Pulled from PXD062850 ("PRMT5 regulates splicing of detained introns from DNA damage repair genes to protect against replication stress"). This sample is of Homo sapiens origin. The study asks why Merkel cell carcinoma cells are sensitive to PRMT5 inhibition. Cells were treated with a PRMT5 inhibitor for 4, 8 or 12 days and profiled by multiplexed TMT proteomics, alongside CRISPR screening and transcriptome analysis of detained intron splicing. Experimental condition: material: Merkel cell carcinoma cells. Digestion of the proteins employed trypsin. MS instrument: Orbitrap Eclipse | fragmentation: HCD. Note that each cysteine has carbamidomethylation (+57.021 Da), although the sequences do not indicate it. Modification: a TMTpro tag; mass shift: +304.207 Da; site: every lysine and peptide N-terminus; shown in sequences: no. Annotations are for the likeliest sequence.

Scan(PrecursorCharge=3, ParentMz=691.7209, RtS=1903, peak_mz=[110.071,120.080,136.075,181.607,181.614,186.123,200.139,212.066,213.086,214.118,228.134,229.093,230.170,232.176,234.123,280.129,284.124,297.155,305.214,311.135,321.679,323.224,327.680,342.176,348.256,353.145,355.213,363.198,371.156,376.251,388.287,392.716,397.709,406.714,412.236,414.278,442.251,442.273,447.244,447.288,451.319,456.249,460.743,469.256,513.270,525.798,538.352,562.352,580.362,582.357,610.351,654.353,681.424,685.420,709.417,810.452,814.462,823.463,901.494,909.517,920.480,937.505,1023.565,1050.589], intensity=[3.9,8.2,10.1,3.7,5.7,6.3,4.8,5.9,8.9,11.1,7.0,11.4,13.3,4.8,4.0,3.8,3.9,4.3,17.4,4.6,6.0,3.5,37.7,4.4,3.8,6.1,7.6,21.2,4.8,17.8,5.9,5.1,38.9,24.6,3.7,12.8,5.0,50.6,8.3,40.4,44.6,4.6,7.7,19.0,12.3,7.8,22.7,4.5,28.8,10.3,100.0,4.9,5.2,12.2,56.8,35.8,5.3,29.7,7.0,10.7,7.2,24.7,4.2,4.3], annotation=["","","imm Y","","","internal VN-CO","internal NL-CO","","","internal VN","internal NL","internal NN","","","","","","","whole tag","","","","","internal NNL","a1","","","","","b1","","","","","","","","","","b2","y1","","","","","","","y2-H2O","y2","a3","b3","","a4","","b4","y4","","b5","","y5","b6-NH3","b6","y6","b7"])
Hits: {"AAYVNNLNVTEEK": "secure"}
Bond coverage: 11 of 12
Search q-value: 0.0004
From protein: Superoxide dismutase [Mn], mitochondrial (SOD2, P04179)
Organism: Homo sapiens
Observed mass: 2072.141 Da
Cleavage: one end was not made by the enzyme
Stretches of unproven order: T10-E11